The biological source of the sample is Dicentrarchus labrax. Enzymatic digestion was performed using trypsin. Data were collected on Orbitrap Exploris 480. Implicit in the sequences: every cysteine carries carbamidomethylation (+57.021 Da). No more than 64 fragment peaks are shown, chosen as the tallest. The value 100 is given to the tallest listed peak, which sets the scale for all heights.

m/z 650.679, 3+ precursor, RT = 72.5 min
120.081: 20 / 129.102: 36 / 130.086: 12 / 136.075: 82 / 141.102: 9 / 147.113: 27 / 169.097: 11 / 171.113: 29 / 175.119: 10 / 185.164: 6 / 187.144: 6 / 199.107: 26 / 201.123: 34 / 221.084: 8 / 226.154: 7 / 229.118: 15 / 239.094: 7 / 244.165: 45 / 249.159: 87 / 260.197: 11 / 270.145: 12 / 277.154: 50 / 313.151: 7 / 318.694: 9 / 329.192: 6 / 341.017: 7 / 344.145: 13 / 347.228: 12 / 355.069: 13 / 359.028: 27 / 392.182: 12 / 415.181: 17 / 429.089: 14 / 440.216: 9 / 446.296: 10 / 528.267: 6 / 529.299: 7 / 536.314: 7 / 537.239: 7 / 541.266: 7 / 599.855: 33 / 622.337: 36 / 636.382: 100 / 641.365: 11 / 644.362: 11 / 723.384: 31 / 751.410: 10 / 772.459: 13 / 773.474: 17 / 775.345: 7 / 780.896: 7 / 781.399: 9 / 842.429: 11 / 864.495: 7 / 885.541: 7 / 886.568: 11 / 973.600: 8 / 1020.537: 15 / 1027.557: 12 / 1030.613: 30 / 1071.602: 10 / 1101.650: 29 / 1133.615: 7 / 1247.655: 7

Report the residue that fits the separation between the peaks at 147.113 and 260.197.
The interval measures 113.084 and matches leucine or isoleucine (L/I), residue mass 113.084.

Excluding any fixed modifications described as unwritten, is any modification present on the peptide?
Modifications to report: none.

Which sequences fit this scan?
IYIDPTNIEESKTWLK [confident, 99%]

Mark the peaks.
  129.102 y1-H2O
  130.086 y1-NH3
  136.075 immonium Y
  147.113 y1
  249.159 a2
  260.197 y2
  277.154 b2
  313.151 int PTN
  392.182 int YID
  723.384 y12++
  780.896 y13++
  781.399 y13++ isotope
  1020.537 y8
  1133.615 y9
  1247.655 y10

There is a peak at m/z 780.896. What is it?
The peak at m/z 780.896 is assigned to y13++, which represents the last 13 residues (DPTNIEESKTWLK), charge 2+.

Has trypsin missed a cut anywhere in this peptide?
Yes; the enzyme missed 1, after K12.